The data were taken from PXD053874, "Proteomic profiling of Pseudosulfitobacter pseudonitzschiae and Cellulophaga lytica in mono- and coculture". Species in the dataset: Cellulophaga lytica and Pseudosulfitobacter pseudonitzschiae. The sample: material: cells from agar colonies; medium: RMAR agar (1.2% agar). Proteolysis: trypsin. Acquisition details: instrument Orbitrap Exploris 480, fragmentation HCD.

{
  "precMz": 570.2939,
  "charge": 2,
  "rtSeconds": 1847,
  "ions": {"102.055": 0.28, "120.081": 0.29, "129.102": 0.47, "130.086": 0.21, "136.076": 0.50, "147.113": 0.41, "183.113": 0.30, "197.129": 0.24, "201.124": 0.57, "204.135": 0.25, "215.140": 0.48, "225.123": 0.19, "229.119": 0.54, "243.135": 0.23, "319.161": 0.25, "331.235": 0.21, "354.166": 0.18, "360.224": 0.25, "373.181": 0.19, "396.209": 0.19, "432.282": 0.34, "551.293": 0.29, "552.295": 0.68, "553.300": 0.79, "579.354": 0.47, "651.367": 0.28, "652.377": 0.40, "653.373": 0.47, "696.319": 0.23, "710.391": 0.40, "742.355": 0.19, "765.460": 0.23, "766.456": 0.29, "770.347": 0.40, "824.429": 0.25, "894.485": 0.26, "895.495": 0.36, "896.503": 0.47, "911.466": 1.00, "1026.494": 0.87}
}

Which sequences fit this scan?
1. LDSNMFTAIK - 99%

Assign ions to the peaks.
120.081 imm(F) | 129.102 y1-H2O | 130.086 y1-NH3 | 147.113 y1 | 201.124 a2 | 229.119 b2 | 331.235 y3 | 432.282 y4 | 579.354 y5 | 710.391 y6 | 824.429 y7 | 911.466 y8 | 1026.494 y9

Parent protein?
Anti-sigma K factor RskA C-terminal domain-containing protein (Celly_2525, F0RI61, Cellulophaga lytica), residues 60 to 69.

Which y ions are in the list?
y1, y3, y4, y5, y6, y7, y8 and y9.

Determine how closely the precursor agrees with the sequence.
Compared with the calculated m/z (570.2919), the error amounts to +3.5 ppm.

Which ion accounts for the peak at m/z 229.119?
What appears at m/z 229.119 is b2, namely the first 2 residues (LD), charge 1+.